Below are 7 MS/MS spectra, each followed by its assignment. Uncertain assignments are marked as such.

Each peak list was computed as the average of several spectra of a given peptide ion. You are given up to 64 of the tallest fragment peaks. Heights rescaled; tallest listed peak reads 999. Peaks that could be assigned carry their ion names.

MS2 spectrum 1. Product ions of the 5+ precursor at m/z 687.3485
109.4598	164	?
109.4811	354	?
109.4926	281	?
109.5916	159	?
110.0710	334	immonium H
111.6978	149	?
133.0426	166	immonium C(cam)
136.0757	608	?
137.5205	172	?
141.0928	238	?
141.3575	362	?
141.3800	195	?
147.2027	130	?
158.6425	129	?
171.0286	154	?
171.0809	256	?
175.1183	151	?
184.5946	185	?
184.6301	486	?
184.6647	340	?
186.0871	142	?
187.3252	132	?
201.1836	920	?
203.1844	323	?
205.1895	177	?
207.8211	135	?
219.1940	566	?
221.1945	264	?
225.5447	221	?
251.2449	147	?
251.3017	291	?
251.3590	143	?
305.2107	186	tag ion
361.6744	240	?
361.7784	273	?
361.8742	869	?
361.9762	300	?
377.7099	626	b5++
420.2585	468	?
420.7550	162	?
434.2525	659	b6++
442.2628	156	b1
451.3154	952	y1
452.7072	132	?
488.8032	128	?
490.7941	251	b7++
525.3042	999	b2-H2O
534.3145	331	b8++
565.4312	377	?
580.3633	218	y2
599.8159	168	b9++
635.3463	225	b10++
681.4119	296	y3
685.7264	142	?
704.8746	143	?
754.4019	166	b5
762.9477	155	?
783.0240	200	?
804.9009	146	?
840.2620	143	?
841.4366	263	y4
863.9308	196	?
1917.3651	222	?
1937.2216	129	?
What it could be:
1. (itraq8)-HTGPGILSMANAGANTN(deam)GSQFFIC(cam)TEK(itraq8) [55%]
2. (itraq8)-HTGPGILSMANAGAN(deam)TNGSQFFIC(cam)TEK(itraq8) [10%]
3. (itraq8)-HTGPGILSMAN(deam)AGANTNGSQFFIC(cam)TEK(itraq8) [10%]
4. (itraq8)-HTGPGILSMANAGANTNGSQ(deam)FFIC(cam)TEK(itraq8) [10%]
The doubt is over which residue is modified.

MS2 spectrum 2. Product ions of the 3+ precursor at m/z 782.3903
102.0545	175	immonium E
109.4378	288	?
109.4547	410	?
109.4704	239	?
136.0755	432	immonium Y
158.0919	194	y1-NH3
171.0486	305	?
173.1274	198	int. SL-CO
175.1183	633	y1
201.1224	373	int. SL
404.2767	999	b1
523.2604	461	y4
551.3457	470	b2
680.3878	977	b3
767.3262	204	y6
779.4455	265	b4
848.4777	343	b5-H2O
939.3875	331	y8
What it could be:
1. (itraq8)-VFEVSLADLQGDEDNAYR [90%]
Calculated monoisotopic mass: 2344.1490 Da | Share of listed intensity explained: 83%

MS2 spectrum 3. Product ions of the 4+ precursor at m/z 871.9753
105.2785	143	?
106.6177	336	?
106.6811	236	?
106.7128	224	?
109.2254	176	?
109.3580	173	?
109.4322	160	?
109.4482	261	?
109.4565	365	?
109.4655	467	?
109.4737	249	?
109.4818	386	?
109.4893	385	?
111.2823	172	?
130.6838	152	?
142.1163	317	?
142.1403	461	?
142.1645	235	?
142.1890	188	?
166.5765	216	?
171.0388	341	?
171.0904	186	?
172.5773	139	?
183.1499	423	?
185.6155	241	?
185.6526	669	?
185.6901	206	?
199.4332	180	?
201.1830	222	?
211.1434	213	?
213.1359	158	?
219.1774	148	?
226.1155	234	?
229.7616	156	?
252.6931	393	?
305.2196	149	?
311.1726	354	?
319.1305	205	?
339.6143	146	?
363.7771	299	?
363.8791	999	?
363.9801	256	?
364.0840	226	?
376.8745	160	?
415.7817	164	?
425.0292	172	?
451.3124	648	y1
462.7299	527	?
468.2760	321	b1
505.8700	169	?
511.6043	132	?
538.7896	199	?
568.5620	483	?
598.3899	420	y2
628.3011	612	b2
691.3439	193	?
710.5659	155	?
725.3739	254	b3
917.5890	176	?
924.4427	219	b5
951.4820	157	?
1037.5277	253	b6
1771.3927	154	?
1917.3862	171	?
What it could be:
1. (itraq8)-YC(cam)PQALVNMISNPVNSTVPIAAEIFK(itraq8) [90%]
Calculated monoisotopic mass: 3483.8719 Da | Share of listed intensity explained: 16%

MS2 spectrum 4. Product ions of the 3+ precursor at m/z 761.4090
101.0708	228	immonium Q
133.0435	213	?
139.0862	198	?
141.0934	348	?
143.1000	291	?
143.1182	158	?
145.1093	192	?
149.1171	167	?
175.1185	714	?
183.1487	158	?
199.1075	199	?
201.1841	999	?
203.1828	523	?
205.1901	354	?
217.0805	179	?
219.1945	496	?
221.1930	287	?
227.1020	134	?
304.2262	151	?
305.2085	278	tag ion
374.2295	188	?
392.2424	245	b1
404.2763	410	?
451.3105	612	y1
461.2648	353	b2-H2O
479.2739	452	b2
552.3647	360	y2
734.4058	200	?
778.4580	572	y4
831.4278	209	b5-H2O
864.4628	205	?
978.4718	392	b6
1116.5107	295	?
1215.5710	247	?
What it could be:
1. (itraq8)-SSPWSELDGLQPETK(itraq8) [90%]
Calculated monoisotopic mass: 2281.2052 Da | Share of listed intensity explained: 34%

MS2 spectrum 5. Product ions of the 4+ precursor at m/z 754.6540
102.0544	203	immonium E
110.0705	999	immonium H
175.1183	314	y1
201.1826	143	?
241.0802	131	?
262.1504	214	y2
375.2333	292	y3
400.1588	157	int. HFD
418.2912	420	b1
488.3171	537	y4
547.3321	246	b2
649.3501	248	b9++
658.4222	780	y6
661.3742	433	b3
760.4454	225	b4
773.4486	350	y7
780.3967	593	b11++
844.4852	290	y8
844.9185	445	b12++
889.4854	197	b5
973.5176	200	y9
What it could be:
1. (itraq8)-IENVEGLTHFDEILQEADGIILSR [99%]
Calculated monoisotopic mass: 3014.5867 Da | Share of listed intensity explained: 96%

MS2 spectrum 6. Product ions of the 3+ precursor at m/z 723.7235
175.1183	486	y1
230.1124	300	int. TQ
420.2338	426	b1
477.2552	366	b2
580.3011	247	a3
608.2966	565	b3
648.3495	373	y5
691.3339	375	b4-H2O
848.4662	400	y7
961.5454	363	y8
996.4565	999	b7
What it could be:
1. (itraq8)-DGMTATDLVLTVTQMLR [99%]
Calculated monoisotopic mass: 2168.1488 Da | Share of listed intensity explained: 100%

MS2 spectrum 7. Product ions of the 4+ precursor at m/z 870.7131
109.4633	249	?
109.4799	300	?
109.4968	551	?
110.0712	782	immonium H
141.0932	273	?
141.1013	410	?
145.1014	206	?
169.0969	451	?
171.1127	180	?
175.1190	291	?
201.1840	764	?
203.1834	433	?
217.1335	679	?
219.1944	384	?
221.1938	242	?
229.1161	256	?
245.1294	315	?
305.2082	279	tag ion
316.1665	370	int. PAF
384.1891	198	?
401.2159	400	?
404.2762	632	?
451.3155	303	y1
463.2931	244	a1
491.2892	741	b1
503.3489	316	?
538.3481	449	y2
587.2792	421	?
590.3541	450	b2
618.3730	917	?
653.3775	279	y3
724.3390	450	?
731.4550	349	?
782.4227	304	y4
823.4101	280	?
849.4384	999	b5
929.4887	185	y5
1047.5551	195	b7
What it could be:
1. (itraq8)-WVGSDPTLPAFLLNSHTDVVPFEDSK(itraq8) [90%]
Calculated monoisotopic mass: 3478.8234 Da | Share of listed intensity explained: 36%

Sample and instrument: The biological source of the sample is Arabidopsis thaliana. These are HCD spectra.